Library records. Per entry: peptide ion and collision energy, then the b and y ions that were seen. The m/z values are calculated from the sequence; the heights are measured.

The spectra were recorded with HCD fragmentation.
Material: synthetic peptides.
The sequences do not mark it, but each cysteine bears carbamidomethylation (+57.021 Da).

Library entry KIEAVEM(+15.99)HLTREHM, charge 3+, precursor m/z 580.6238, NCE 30
	923.452: 14 (y7+)
	806.385: 77 (y13++)
	795.906: 6 (b13++)
	786.393: 26 (y6+)
	749.842: 100 (y12++)
	685.321: 33 (y11++)
	673.309: 38 (y5+)
	670.377: 9 (b6+)
	662.856: 5 (b11++)
	649.803: 11 (y10++)
	600.268: 14 (y9++)
	572.261: 15 (y4+)
	535.747: 13 (y8++)
	534.281: 5 (b9++)
	477.739: 10 (b8++)
	462.229: 11 (y7++)
	371.229: 8 (b3+)
	287.117: 15 (y2+)
	242.186: 7 (b2+)
	150.058: 40 (y1+)

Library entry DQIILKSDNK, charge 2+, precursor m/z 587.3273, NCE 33
	1027.542: 1 (b9+)
	930.562: 13 (y8+)
	817.478: 28 (y7+)
	798.472: 1 (b7+)
	704.394: 25 (y6+)
	591.310: 16 (y5+)
	583.345: 2 (b5+)
	529.814: 3 (y9++)
	514.275: 1 (b9++)
	470.261: 11 (b4+)
	465.785: 7 (y8++)
	463.215: 18 (y4+)
	409.243: 2 (y7++)
	376.183: 3 (y3+)
	357.177: 35 (b3+)
	352.701: 1 (y6++)
	296.158: 1 (y5++)
	261.156: 25 (y2+)
	244.093: 100 (b2+)
	147.113: 9 (y1+)

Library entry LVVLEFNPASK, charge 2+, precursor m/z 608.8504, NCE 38
	1004.541: 18 (y9+)
	905.473: 30 (y8+)
	792.389: 28 (y7+)
	663.346: 21 (y6+)
	516.278: 17 (y5+)
	402.235: 79 (y4+)
	312.228: 12 (b3+)
	305.182: 6 (y3+)
	234.145: 13 (y2+)
	213.160: 100 (b2+)
	147.113: 30 (y1+)

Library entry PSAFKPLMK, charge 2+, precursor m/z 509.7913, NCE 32
	921.523: 67 (y8+)
	872.470: 9 (b8+)
	834.491: 42 (y7+)
	763.453: 24 (y6+)
	741.429: 8 (b7+)
	628.345: 2 (b6+)
	616.385: 21 (y5+)
	531.293: 12 (b5+)
	488.290: 100 (y4+)
	461.265: 34 (y8++)
	436.739: 4 (b8++)
	417.749: 11 (y7++)
	403.198: 10 (b4+)
	391.237: 4 (y3+)
	382.230: 4 (y6++)
	371.218: 3 (b7++)
	314.676: 1 (b6++)
	278.153: 53 (y2+)
	256.129: 22 (b3+)
	185.092: 37 (b2+)
	147.113: 53 (y1+)

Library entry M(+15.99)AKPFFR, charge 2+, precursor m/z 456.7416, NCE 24
	765.441: 5 (y6+)
	738.364: 2 (b6+)
	694.404: 13 (y5+)
	591.296: 1 (b5+)
	566.309: 100 (y4+)
	469.256: 3 (y3+)
	383.224: 2 (y6++)
	347.705: 11 (y5++)
	347.175: 6 (b3+)
	322.187: 1 (y2+)
	283.658: 10 (y4++)
	219.080: 18 (b2+)
	175.119: 6 (y1+)

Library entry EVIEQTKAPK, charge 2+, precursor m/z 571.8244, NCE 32
	1013.599: 1 (y9+)
	996.536: 2 (b9+)
	914.531: 85 (y8+)
	899.483: 18 (b8+)
	828.446: 3 (b7+)
	801.446: 100 (y7+)
	700.351: 5 (b6+)
	672.404: 54 (y6+)
	599.304: 3 (b5+)
	544.345: 35 (y5+)
	507.303: 17 (y9++)
	471.245: 6 (b4+)
	457.769: 92 (y8++)
	443.298: 12 (y4+)
	401.227: 16 (y7++)
	342.202: 14 (b3+)
	336.706: 3 (y6++)
	315.203: 41 (y3+)
	244.166: 77 (y2+)
	229.118: 88 (b2+)
	147.113: 12 (y1+)

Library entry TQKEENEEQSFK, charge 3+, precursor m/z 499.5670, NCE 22
	881.400: 2 (y7+)
	859.379: 3 (b7+)
	767.357: 17 (y6+)
	730.337: 5 (b6+)
	698.323: 31 (y11++)
	638.314: 40 (y5+)
	634.294: 100 (y10++)
	616.294: 8 (b5+)
	509.272: 31 (y4+)
	494.715: 13 (b8++)
	441.204: 7 (y7++)
	430.193: 19 (b7++)
	384.182: 2 (y6++)
	381.213: 13 (y3+)
	365.672: 8 (b6++)
	308.650: 2 (b5++)
	294.181: 6 (y2+)
	255.140: 2 (y4++)
	230.114: 26 (b2+)
	147.113: 7 (y1+)